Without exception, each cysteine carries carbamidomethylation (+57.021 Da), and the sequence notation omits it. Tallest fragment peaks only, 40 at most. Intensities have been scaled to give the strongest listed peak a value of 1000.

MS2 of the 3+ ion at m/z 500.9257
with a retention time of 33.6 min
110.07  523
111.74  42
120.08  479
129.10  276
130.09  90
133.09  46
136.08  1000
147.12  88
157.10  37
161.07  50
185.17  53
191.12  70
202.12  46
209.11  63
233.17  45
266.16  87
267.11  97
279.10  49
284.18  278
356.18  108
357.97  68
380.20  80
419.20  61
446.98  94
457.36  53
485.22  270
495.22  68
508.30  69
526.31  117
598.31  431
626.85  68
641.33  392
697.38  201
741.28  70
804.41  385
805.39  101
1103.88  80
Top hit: FAHQ[+0.9840]LVYDELHK
Estimated probability: 0.99
Mods: deamidation on Q4 | Calculated monoisotopic mass: 1499.7409 Da | Precursor error: +9.6 ppm | Explained intensity: 85% | Bonds covered: 8 of 11 | Source protein: Muskelin (MKLN1, Q9UL63) | Taxon: Homo sapiens
Assigned peaks: imm H at 110.07 | imm F at 120.08 | y1-H2O at 129.10 | y1-NH3 at 130.09 | imm Y at 136.08 | y1 at 147.12 | a2 at 191.12 | int AH at 209.11 | y2-H2O at 266.16 | int HQ[+0.9840] at 267.11 | int YD at 279.10 | y2 at 284.18 | b3 at 356.18 | int HQ[+0.9840]L at 380.20 | b4 at 485.22 | int DELH at 495.22 | y4-H2O at 508.30 | y4 at 526.31 | b5 at 598.31 | y5 at 641.33 | b6 at 697.38 | y6 at 804.41

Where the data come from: Biological source: Homo sapiens. The peptides result from digestion with trypsin. Peptide fragmentation: HCD.